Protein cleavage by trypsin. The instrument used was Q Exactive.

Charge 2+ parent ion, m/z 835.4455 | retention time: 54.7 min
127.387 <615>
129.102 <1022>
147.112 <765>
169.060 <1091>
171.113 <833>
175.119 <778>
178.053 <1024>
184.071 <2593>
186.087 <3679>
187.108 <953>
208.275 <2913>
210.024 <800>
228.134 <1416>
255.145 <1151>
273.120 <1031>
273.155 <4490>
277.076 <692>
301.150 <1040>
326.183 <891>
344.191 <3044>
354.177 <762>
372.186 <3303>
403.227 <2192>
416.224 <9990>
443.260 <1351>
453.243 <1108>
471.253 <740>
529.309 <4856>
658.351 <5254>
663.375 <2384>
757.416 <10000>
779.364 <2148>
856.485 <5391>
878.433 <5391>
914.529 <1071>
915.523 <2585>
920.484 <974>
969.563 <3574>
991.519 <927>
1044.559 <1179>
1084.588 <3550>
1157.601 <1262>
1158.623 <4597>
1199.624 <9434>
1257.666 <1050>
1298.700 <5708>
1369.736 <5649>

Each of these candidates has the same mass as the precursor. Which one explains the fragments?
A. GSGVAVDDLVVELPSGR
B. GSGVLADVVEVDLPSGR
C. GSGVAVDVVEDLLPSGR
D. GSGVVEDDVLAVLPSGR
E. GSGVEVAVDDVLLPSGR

The peptide is GSGVAVDDLVVELPSGR (A).

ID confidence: secure
Labelled peaks: {"175.119": "y1", "416.224": "y4", "529.309": "y5", "658.351": "y6", "757.416": "y7", "856.485": "y8", "969.563": "y9", "1084.588": "y10", "1199.624": "y11", "1298.700": "y12", "1369.736": "y13", "301.150": "b4", "372.186": "b5", "471.253": "b6", "184.071": "b3-H2O", "354.177": "b5-H2O", "453.243": "b6-H2O", "273.155": "a4", "344.191": "a5", "443.260": "a6", "171.113": "int(VA)", "228.134": "int(GVA)"}